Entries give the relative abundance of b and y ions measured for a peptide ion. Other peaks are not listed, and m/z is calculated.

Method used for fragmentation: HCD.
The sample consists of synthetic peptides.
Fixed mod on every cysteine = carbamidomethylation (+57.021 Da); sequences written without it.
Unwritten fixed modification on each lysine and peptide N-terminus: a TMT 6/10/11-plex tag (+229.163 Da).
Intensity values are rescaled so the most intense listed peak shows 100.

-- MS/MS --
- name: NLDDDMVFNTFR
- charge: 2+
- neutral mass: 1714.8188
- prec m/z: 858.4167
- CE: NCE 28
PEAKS
175.119 <41> = y1
322.187 <12> = y2
344.213 <46> = b1
423.235 <13> = y3
457.297 <20> = b2
572.324 <88> = b3
684.346 <16> = y5
687.351 <59> = b4
802.378 <100> = b5
914.455 <92> = y7
933.419 <21> = b6
1029.482 <56> = y8
1032.487 <29> = b7
1144.509 <46> = y9
1179.555 <22> = b8
1293.598 <22> = b9
1372.620 <22> = y11

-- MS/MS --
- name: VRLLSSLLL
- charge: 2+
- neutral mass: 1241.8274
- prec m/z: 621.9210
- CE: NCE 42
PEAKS
132.102 <13> = y1
245.186 <29> = y2
329.239 <7> = b1
356.258 <4> = b4(2+)
399.774 <15> = b5(2+)
443.290 <100> = b6(2+)
485.340 <16> = b2
499.832 <67> = b7(2+)
556.374 <24> = b8(2+)
598.424 <2> = b3
711.508 <3> = b4
798.540 <7> = b5
885.572 <51> = b6
914.603 <2> = y8
998.656 <32> = b7
1111.740 <4> = b8

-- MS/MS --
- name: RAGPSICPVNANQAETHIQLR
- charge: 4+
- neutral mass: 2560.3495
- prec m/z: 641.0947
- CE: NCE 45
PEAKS
175.119 <32> = y1
193.639 <1> = b1(2+)
257.669 <2> = b3(2+)
288.203 <6> = y2
306.195 <2> = b4(2+)
333.706 <6> = y5(2+)
349.711 <20> = b5(2+)
384.230 <1> = y6(2+)
386.271 <5> = b1
406.253 <31> = b6(2+)
416.262 <16> = y3
457.308 <2> = b2
486.268 <100> = b7(2+)
514.330 <3> = b3
529.346 <25> = y4
534.795 <16> = b8(2+)
584.329 <27> = b9(2+)
640.839 <5> = y11(2+)
641.350 <46> = b10(2+)
666.405 <18> = y5
676.869 <8> = b11(2+)
698.415 <9> = b5
733.890 <7> = b12(2+)
767.452 <21> = y6
811.499 <8> = b6
833.438 <2> = b14(2+)
896.495 <18> = y7
967.532 <15> = y8
971.529 <10> = b7
1095.591 <3> = y9
1167.651 <2> = b9
1209.633 <3> = y10
1280.671 <2> = y11

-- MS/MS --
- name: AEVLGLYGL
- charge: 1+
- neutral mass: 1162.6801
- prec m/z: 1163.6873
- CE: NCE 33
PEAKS
301.207 <14> = b1
352.187 <3> = y3
430.250 <72> = b2
529.318 <86> = b3
635.376 <1> = y6
642.402 <68> = b4
699.424 <100> = b5
812.508 <78> = b6
975.571 <31> = b7
1032.593 <10> = b8